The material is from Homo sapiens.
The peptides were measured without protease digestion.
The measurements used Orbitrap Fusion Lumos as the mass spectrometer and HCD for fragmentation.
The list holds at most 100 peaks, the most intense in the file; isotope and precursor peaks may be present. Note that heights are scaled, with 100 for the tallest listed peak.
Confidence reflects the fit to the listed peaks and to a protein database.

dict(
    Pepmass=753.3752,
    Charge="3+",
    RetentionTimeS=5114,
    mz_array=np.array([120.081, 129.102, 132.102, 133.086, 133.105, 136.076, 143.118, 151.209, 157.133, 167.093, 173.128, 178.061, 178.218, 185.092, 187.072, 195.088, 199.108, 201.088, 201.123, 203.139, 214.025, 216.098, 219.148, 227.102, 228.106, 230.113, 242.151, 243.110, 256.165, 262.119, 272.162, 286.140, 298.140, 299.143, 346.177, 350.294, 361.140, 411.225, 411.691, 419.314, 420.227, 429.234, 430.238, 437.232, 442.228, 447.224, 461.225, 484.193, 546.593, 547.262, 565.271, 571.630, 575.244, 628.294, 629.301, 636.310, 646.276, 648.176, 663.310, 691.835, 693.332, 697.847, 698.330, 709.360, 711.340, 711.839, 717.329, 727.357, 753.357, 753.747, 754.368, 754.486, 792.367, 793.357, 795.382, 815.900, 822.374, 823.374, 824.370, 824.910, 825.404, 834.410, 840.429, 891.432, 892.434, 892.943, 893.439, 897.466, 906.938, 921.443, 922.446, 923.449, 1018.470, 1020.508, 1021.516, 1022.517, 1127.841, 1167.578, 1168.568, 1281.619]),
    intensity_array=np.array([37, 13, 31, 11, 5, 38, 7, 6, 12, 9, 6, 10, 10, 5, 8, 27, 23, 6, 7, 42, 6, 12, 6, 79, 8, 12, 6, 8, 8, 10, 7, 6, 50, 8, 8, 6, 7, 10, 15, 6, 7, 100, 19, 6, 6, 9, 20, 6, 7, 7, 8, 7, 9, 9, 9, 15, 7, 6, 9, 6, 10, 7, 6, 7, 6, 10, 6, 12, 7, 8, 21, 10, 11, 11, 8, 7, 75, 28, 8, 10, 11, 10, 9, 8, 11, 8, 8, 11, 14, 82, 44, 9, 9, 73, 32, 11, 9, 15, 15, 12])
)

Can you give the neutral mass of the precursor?
Using (m/z − 1.00728) × 3, the mass is 2257.104 Da.

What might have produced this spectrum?
GHPSSVAGEVVFNTGLGGYPEAI
Probability: 0.99

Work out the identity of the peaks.
  120.08 immonium F
  132.10 y1
  133.11 y1+i
  136.08 immonium Y
  167.09 a2
  185.09 int(PS)
  187.07 int(GE)
  195.09 b2
  199.11 int(PE-28)
  201.09 int(EA)
  203.14 y2
  216.10 int(NT)
  227.10 int(PE)
  228.11 int(PE)+i
  262.12 int(FN)
  272.16 int(TGL)
  286.14 int(GEV)
  298.14 int(PEA)
  299.14 int(PEA)+i
  411.23 y4-18
  411.69 b9(2+)
  429.23 y4
  430.24 y4+i
  442.23 int(PSSVA)
  461.23 b10(2+)
  547.26 b6-18
  565.27 b6
  636.31 b7
  691.84 b14(2+)
  693.33 b8
  711.34 b15-18(2+)
  711.84 b15-17(2+)
  822.37 b9
  823.37 b9+i
  824.37 b9+2i
  824.91 b18-18(2+)
  825.40 b18-17(2+)
  906.94 b19-17(2+)
  921.44 b10
  922.45 b10+i
  923.45 b10+2i
  1020.51 b11
  1021.52 b11+i
  1022.52 b11+2i
  1167.58 b12
  1281.62 b13

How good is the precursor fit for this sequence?
The expected m/z is 753.3744, making the error +1.0 ppm.

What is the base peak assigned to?
The peak at m/z 429.234 comes from y4, that is, the last 4 residues (PEAI), charge 1+.

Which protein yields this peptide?
Carbamoyl-phosphate synthase [ammonia], mitochondrial (CPS1, P31327), residues 62 to 84.